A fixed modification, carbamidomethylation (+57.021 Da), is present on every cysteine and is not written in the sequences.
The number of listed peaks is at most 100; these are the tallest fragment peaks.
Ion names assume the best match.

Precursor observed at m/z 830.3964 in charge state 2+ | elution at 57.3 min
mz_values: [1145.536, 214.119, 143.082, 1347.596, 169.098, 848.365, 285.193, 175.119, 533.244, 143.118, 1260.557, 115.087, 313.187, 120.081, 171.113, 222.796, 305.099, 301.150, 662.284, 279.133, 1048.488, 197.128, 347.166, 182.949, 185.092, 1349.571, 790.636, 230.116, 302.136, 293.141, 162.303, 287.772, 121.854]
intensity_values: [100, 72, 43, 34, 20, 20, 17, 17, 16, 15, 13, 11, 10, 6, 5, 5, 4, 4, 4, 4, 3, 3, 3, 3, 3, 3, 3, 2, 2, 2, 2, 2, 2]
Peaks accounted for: 175.119 (y1 +R), 347.166 (y3 +GD), 533.244 (y4 +W), 662.284 (y5 +E), 848.365 (y6 +W), 1048.488 (y8 +SI), 1145.536 (y9 +P), 1260.557 (y10 +D), 1347.596 (y11 +S), 143.082 (b2 +AA), 214.119 (b3 +A), 313.187 (b4 +V), 115.087 (a2), 285.193 (a4), 143.118 (int AV-CO), 171.113 (int AV), 185.092 (int PS), 302.136 (int VSD)
Leading candidate: AAAVSDPSIWEWGDR - 0.99
Modified residues: none
Formula: C74H106N20O24
Calculated mass: 1658.7689 Da
Precursor mass error: +5.6 ppm
Explained intensity: 86%
Cleavages seen: 11 of 14
Protein's organism: Sordaria macrospora
Neutral mass: 1658.778 Da
Order not fixed by the main ion series: S8-I9, G13-D14

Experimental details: Organism: Sordaria macrospora. Digestion protease: trypsin. The instrument in this experiment was Q Exactive HF; ions were fragmented by HCD.